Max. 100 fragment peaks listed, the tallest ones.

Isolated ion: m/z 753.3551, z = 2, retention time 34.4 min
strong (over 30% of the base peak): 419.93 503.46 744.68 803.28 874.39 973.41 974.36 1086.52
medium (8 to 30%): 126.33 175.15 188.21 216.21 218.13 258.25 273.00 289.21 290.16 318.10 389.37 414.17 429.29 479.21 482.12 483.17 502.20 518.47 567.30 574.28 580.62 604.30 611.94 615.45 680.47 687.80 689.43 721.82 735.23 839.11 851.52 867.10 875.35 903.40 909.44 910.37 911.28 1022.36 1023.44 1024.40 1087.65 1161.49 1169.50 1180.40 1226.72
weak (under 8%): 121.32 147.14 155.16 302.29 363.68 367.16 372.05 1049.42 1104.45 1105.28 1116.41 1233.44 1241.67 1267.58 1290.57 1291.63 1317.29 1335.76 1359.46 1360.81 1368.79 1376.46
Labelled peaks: y1 +R 175.15, y3 +VD 389.37, y4 +N 503.46, y5 +A 574.28, y6 +D 689.43, y7 +N 803.28, y8 +A 874.39, y9 +V 973.41, y10 +I 1086.52, y11 +M[Oxidation] 1233.44, y12 +G 1290.57, b2 +NT 216.21, b3 +G 273.00, b4 +M[Oxidation] 419.93, y3-NH3 372.05, b6-NH3 615.45, a2 188.21, a6 604.30, parent-H2O(2+) 744.68, y8 M+1 875.35, y9 M+1 974.36, y10 M+1 1087.65
Likeliest peptide: NTGM[Oxidation]IVANDANVDR
Confidence in the match: secure
Modifications: oxidation on M4
Monoisotopic mass: 1504.6940 Da
Precursor mass error: +1.1 ppm
Bond coverage: 11 of 13
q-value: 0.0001
Source protein: 28S rRNA (Cytosine(4447)-C(5))-methyltransferase (nop2, A0A8M1P6F7)
Organism: Danio rerio
Order taken from the database: N1-T2, V12-D13

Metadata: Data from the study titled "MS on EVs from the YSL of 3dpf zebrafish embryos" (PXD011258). The sample under study is from Danio rerio. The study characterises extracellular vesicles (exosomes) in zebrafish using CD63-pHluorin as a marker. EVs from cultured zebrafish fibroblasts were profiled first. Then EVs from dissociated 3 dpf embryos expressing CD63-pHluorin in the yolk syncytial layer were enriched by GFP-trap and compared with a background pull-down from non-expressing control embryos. Experimental condition: material: extracellular vesicles. Proteins were proteolysed with trypsin. Run on LTQ Orbitrap, fragmented with HCD. Low-resolution MS/MS; allow 0.5 m/z on fragment masses.